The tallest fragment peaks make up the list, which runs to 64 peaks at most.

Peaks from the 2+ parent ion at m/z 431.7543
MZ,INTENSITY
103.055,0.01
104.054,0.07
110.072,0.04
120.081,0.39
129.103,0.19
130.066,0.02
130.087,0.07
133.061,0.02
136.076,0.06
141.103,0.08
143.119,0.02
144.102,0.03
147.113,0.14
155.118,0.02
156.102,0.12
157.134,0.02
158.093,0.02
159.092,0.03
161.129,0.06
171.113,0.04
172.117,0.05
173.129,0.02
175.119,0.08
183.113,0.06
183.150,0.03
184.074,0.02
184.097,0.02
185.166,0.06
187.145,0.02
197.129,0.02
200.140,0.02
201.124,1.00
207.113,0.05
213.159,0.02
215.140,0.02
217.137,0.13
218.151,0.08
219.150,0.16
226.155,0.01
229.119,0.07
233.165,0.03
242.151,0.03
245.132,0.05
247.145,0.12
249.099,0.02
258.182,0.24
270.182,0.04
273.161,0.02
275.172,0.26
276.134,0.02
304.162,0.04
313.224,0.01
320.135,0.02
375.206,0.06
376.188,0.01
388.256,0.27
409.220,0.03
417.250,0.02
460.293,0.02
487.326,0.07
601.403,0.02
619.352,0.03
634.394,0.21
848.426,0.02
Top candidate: DIFVIGAK
Estimated probability: 99%
Matched intensity: 66%
Bonds covered: 6 of 7
Source protein: Nuclear pore complex protein An-Nup82 (NCU00209, Q7RXL7)
Location: 397-404
Observed mass: 861.494 Da
Residues the ladder does not order: D1-I2
Peak labels:
Imm-F	120.081
y(1)-H2O	129.103
y(1)-NH3	130.087
int IG-CO	143.119
y(1)	147.113
int IG	171.113
int VI-CO	185.166
y(2)-H2O	200.140
a(2)	201.124
int VI	213.159
y(2)	218.151
int FV-CO	219.150
b(2)	229.119
int IGA	242.151
int FV	247.145
int VIG	270.182
y(3)	275.172
b(3)	376.188
y(4)	388.256
int FVIG	417.250
y(5)	487.326
y(6)	634.394

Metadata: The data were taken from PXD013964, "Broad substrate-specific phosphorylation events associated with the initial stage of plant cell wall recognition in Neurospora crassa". Sample source (organism): Neurospora crassa. Recorded for this sample: strain: FGSC 2489; genotype: wild type; medium: Vogel's salts, pre-grown on 2% sucrose; treatment: cellobiose; dose: 0.5%; time: 2 minute. The peptides result from digestion with trypsin. What were the spectra measured on? Q Exactive.